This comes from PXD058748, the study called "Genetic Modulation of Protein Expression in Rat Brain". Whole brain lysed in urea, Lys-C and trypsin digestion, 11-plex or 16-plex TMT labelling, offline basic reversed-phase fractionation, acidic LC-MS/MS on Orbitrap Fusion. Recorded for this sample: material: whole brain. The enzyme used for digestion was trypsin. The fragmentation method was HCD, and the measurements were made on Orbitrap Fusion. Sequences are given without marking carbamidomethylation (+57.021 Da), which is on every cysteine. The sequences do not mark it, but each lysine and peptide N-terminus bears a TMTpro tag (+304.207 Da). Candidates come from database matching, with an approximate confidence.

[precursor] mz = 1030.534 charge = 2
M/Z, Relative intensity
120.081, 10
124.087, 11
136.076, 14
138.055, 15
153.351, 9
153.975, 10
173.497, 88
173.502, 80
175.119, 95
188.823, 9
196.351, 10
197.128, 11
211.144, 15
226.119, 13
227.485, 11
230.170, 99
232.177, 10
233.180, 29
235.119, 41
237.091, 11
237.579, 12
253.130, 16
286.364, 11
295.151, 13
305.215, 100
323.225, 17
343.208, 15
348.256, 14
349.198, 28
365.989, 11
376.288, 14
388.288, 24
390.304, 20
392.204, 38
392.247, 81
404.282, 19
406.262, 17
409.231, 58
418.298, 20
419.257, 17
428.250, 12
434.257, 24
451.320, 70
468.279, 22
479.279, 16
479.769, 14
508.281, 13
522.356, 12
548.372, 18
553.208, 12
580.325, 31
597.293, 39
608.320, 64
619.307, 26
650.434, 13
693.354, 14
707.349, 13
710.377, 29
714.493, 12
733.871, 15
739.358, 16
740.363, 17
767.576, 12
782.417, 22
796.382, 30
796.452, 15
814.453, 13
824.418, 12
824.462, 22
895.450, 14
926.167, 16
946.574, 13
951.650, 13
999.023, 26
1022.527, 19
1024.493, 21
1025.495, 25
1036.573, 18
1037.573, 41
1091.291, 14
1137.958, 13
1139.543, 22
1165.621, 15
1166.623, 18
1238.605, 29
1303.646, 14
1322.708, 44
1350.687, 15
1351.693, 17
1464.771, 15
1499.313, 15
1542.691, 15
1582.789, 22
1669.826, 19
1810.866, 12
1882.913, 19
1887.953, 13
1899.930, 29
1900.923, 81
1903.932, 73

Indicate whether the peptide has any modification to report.
No, there is none to report.

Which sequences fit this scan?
{"SSEMGVENVILGMPHR": "99%"}

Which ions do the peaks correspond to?
175.119 y1 | 295.151 y2-NH3 | 305.215 intact tag | 392.204 y3-NH3 | 392.247 b1 | 409.231 y3 | 479.279 b2 | 580.325 a3 | 597.293 y5 | 608.320 b3 | 693.354 y6-NH3 | 710.377 y6 | 739.358 b4 | 796.382 b5 | 895.450 b6 | 1024.493 b7 | 1025.495 b7 iso1 | 1036.573 y9 | 1165.621 y10 | 1166.623 y10 iso1 | 1350.687 b10 | 1351.693 b10 iso1

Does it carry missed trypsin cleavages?
Missed sites: 0.

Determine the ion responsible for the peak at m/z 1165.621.
m/z 1165.621 corresponds to y10, i.e. the last 10 residues (ENVILGMPHR), charge 1+.

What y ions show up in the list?
y1, y3, y5, y6, y9 and y10.

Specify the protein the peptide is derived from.
2-oxoglutarate dehydrogenase-like, mitochondrial (Ogdhl, D3ZQD3), residues 284 to 299.